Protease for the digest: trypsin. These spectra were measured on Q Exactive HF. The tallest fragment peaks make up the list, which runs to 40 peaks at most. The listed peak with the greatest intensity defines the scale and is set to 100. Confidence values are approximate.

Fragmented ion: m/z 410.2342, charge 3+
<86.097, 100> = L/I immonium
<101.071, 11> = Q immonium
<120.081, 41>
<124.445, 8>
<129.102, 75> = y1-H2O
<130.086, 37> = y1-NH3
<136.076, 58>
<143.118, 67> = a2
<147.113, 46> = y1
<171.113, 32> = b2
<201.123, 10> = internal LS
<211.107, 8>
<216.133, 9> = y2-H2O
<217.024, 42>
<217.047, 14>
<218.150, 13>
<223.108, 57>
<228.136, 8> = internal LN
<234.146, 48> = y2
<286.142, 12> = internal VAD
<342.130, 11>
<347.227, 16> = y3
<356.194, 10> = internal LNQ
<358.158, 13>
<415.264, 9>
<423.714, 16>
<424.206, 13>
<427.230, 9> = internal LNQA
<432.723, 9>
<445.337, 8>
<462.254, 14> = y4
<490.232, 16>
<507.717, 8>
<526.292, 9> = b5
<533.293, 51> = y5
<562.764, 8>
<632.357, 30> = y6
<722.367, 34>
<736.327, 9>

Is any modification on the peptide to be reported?
None to report.

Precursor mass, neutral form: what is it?
1227.681 Da; that is (m/z − 1.00728) times 3.

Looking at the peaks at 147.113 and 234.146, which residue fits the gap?
The spacing of 87.033 matches serine (S), whose residue mass is 87.032.

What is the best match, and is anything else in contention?
AVLNQAVADLSK [99%]

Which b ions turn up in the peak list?
b2 and b5.

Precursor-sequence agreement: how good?
Using the theoretical m/z of 410.2347, one obtains an error of -1.2 ppm.